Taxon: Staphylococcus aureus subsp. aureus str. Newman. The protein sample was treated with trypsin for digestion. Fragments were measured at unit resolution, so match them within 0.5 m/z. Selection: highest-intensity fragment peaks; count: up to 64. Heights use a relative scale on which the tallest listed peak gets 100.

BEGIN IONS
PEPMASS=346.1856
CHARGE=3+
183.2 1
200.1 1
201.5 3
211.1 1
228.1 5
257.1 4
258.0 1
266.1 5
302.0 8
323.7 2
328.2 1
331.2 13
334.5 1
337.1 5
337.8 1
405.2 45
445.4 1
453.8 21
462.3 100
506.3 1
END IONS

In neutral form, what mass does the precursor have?
Evaluating 3 × (m/z − 1.00728) gives 1035.535 Da.

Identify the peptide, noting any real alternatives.
INYDEVRK
Assignment confidence: near certain
Alternative assignments: none found

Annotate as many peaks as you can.
y3++: 201.5
b2: 228.1
y4-H2O++: 257.1
y4++: 266.1
y6++: 405.2
y7++: 462.3

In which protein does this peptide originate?
Serine hydroxymethyltransferase (glyA, A6QIV7), residues 150 to 157.